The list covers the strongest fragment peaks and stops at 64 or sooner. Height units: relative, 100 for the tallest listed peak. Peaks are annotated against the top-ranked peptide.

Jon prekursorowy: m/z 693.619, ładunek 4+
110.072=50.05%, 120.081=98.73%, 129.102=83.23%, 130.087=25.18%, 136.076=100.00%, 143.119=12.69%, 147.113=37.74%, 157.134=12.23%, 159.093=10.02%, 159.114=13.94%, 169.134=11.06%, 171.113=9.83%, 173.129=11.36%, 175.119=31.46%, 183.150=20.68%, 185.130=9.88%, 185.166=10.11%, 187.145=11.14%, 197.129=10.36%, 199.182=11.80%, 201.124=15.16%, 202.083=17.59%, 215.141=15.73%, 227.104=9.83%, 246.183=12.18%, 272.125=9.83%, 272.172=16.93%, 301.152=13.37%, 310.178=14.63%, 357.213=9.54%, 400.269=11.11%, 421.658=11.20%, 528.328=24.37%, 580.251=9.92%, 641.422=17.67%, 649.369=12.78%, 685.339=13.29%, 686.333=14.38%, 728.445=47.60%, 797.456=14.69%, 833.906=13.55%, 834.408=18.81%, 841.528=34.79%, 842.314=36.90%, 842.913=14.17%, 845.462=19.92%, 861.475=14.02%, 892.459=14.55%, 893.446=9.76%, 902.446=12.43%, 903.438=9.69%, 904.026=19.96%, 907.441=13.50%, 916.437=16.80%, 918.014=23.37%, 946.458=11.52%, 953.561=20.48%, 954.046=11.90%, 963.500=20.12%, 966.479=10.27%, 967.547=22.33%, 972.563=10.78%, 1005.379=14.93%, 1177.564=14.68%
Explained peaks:
y1 +R: 175.119
y2 +P: 272.172
y3 +K: 400.269
y4 +Q: 528.328
y5 +I: 641.422
y6 +S: 728.445
y7 +L: 841.528
b12++: 686.333
b15++ +PES: 842.913
b16++ +F: 916.437
b15-H2O++: 833.906
b16-H2O++: 907.441
imm. H: 110.072
imm. F: 120.081
imm. Y: 136.076
b15-H2O++ M+1: 834.408
Proposed peptide: KEGNLPLYGFHDPESFVLSIQKPR (confidence 90%)
Monoisotopic mass: 2770.4442 Da
Explained intensity: 40%
Bonds covered: 10 of 23
Measured neutral mass: 2770.447 Da
Order not fixed by the main ion series: K1-D12, P13-S15

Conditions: The enzyme used for digestion was trypsin. Which fragmentation method? HCD.